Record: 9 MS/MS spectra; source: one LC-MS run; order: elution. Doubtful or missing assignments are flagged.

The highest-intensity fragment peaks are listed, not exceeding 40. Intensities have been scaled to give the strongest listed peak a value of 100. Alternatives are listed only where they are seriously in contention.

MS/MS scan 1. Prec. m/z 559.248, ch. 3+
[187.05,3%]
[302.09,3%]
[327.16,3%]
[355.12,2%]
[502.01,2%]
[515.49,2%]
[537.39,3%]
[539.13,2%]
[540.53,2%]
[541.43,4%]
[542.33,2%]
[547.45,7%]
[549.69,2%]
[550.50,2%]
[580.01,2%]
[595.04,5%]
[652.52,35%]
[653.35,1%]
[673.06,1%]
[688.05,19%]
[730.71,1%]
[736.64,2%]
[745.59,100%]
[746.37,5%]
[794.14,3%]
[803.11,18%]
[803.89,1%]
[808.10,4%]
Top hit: ADDADDAEAATEEKPK (0.90)
Chemical formula: C67H106N18O32
Theoretical neutral mass: 1674.7221 Da
Fragment annotation:
187.05 → b2
302.09 → b3
502.01 → y9++
537.39 → y10++
595.04 → y11++
652.52 → y12++
688.05 → y13++
745.59 → y14++
803.11 → y15++ or b8

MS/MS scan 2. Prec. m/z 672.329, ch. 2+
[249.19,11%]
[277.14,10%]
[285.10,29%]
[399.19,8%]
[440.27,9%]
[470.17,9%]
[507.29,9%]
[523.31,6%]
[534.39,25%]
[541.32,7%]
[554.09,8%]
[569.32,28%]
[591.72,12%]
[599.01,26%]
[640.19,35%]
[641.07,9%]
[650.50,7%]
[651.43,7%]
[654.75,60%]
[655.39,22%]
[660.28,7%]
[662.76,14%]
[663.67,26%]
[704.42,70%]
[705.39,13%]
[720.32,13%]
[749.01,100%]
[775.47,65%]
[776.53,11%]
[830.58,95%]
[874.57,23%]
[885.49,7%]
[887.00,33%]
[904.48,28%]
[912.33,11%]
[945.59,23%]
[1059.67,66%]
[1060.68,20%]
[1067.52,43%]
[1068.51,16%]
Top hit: YLYEAPLAM[+15.9949]EK (0.99)
Chemical formula: C62H94N12O19S
Theoretical neutral mass: 1342.6479 Da
Fragment annotation:
249.19 → a2
277.14 → b2
440.27 → b3
534.39 → y9++
541.32 → a4
569.32 → b4
640.19 → b5
641.07 → b5 iso1
663.67 → parent-H2O++
704.42 → y6
705.39 → y6 iso1
775.47 → y7
776.53 → y7 iso1
904.48 → y8
1067.52 → y9

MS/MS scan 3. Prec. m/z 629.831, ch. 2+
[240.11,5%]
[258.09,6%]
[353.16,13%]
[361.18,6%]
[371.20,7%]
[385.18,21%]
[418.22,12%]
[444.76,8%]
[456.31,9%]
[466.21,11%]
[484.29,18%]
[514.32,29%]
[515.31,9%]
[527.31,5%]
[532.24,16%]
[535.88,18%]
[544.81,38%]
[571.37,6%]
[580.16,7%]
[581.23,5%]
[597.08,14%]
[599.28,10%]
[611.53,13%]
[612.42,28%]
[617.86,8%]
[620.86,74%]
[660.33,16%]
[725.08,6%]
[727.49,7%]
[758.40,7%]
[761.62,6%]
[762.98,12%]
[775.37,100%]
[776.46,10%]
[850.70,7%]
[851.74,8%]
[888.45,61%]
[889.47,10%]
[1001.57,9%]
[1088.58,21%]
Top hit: VASLIDQNGWR (0.99)
Chemical formula: C55H87N17O17
Theoretical neutral mass: 1257.6466 Da
Fragment annotation:
240.11 → b3-H2O
258.09 → b3
353.16 → b4-H2O
361.18 → y2
371.20 → b4
418.22 → y3
444.76 → y7++
456.31 → a5
466.21 → b5-H2O
484.29 → b5
514.32 → y4-H2O
515.31 → y4-H2O iso1
532.24 → y4
535.88 → y9-H2O++
544.81 → y9++
580.16 → y10++
599.28 → b6
620.86 → parent-H2O++
660.33 → y5
727.49 → b7
758.40 → y6-NH3
775.37 → y6
776.46 → y6 iso1
888.45 → y7
889.47 → y7 iso1
1001.57 → y8
1088.58 → y9

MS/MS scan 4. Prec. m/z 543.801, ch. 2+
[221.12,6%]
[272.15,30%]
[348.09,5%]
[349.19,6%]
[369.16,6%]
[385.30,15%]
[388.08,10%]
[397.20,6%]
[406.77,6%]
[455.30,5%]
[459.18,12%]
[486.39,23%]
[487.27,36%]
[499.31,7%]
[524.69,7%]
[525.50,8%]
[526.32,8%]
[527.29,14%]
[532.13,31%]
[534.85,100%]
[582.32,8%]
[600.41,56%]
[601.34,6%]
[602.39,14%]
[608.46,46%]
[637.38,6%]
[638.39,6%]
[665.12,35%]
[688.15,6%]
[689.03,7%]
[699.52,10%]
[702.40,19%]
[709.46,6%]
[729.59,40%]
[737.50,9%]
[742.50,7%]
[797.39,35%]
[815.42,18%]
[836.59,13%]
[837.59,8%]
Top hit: [-17.0265]-QYLVNTLPR (0.99)
Chemical formula: C50H79N13O14
Theoretical neutral mass: 1085.5869 Da
Fragment annotation:
272.15 → y2
385.30 → y3
388.08 → b3
406.77 → y7++
486.39 → y4
487.27 → b4
534.85 → parent-H2O++
582.32 → y5-H2O
600.41 → y5
601.34 → b5
699.52 → y6
702.40 → b6
797.39 → b7-H2O
815.42 → b7

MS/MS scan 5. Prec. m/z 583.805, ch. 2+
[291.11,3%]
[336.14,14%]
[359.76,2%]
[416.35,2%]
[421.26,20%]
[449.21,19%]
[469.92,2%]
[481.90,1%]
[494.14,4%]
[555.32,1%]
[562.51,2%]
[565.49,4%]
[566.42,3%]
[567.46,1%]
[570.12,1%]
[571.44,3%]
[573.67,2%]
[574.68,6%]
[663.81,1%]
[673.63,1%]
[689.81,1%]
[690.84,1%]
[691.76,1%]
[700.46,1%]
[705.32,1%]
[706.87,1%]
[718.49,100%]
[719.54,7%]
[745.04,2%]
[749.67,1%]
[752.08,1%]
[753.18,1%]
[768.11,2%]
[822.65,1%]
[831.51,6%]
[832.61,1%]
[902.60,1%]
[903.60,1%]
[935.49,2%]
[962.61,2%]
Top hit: FGMIPEFLGR (0.98)
Chemical formula: C55H83N13O13S
Theoretical neutral mass: 1165.5954 Da
Fragment annotation:
336.14 → b3
421.26 → a4
449.21 → b4
574.68 → parent-H2O++
718.49 → y6
719.54 → y6 iso1
831.51 → y7
832.61 → y7 iso1

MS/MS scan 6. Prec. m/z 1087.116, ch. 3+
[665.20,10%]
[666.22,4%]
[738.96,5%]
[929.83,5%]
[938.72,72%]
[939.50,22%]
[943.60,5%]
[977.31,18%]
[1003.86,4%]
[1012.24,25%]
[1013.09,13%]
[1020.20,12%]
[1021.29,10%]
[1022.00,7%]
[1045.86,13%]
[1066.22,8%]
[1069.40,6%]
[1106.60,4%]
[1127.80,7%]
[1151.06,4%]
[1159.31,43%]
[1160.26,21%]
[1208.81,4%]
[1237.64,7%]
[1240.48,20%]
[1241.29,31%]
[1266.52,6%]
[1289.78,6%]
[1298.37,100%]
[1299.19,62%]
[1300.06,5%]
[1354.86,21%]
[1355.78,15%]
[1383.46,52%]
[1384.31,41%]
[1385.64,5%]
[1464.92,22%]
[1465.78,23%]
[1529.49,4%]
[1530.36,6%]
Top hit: MAEYGIDYYMM[+15.9949]PTSDFHNSEYAADFFK (0.70) or MAEYGIDYYM[+15.9949]MPTSDFHNSEYAADFFK (0.15)
Same sequence; the site is what is uncertain.
Fragment annotation for the first candidate:
665.20 → b6
666.22 → b6 iso1
938.72 → y16++
1012.24 → y17++
1106.60 → b9
1159.31 → y19++
1237.64 → b10
1240.48 → y20++
1298.37 → y21++
1354.86 → y22++
1383.46 → y23++
1464.92 → y24++

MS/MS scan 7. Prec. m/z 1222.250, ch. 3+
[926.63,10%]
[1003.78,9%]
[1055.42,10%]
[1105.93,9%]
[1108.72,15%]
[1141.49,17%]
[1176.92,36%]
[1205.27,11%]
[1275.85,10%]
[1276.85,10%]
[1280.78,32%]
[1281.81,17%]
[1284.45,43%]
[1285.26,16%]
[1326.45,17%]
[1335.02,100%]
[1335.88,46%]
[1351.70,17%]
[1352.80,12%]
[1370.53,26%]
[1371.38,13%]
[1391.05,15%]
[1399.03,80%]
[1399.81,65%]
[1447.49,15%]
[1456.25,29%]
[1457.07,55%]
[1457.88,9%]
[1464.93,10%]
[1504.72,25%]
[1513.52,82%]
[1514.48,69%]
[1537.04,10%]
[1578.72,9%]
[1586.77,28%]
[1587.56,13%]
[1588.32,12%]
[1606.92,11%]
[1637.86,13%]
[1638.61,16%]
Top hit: YLDTFNDGATNTAATEEMIAALAGDNSEAATFIKK (0.90)
Chemical formula: C158H246N40O58S
Theoretical neutral mass: 3663.7250 Da
Fragment annotation:
1055.42 → y20++
1105.93 → y21++
1108.72 → y10
1141.49 → y22++
1176.92 → y23++
1280.78 → y12
1281.81 → y12 iso1
1284.45 → y25++
1335.02 → y26++
1351.70 → y13
1352.80 → y13 iso1
1370.53 → y27++
1399.03 → y28++
1456.25 → y29++
1464.93 → y14
1513.52 → y30++
1586.77 → y31++
1606.92 → y16

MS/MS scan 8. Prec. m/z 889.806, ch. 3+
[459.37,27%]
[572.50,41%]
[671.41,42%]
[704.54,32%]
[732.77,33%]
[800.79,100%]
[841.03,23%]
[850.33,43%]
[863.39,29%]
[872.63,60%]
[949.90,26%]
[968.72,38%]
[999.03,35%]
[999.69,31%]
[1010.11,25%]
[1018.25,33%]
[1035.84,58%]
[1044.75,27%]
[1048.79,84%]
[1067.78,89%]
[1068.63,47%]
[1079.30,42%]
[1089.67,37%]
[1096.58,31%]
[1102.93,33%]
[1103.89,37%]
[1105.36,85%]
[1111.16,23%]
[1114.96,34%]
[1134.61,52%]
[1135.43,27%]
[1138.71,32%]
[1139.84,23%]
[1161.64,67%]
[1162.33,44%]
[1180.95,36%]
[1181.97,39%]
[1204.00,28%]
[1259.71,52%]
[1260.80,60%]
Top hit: VVVAAASPEVMENIIDSGDVVILGNR (0.90)
Chemical formula: C115H195N31O39S
Theoretical neutral mass: 2666.3949 Da
Fragment annotation:
459.37 → y4
572.50 → y5
671.41 → y6
863.39 → b17++
949.90 → b19++
999.03 → b20++
1035.84 → y19++
1048.79 → b21++
1079.30 → y20++
1105.36 → b22++
1114.96 → y21++
1161.64 → b23++

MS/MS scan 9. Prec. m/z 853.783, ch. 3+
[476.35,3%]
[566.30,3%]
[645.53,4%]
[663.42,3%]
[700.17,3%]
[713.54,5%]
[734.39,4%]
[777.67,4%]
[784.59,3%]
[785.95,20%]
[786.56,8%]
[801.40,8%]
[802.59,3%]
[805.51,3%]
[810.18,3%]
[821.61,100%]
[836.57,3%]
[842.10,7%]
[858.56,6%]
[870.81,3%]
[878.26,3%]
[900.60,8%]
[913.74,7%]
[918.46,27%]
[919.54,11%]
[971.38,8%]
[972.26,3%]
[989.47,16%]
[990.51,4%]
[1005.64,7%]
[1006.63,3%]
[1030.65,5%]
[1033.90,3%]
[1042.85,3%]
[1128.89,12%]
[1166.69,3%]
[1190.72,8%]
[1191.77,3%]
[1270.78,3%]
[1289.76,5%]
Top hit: SDTPVYAAIAPAIVGQFGPDLTLDK (0.99)
Chemical formula: C117H183N27O37
Theoretical neutral mass: 2558.3268 Da
Fragment annotation:
476.35 → y4
645.53 → y12++
663.42 → b6
734.39 → b7
785.95 → y15++
801.40 → y7
802.59 → y7 iso1
805.51 → b8
821.61 → y16++
858.56 → y8
878.26 → y17++
900.60 → b9-H2O
913.74 → y18++
918.46 → b9
919.54 → b9 iso1
989.47 → b10
990.51 → b10 iso1
1005.64 → y9
1006.63 → y9 iso1
1030.65 → y20++
1042.85 → b21++
1128.89 → y22++
1190.72 → y11
1191.77 → y11 iso1
1270.78 → b13
1289.76 → y12

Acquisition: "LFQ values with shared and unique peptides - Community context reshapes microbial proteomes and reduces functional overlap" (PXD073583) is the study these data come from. Cell pellets sonicated, proteins separated by SDS-PAGE with in-gel digestion, or S-Trap plus basic pH reversed-phase fractionation for pairwise pellets; supernatants enriched with StrataClean beads then gel. C18 nanoLC, CID data-dependent MS/MS on LTQ Orbitrap, Velos Pro or Elite. Protease for the digest: trypsin. How were the ions fragmented? By CID. MS2 resolution: low (0.5 m/z tolerance).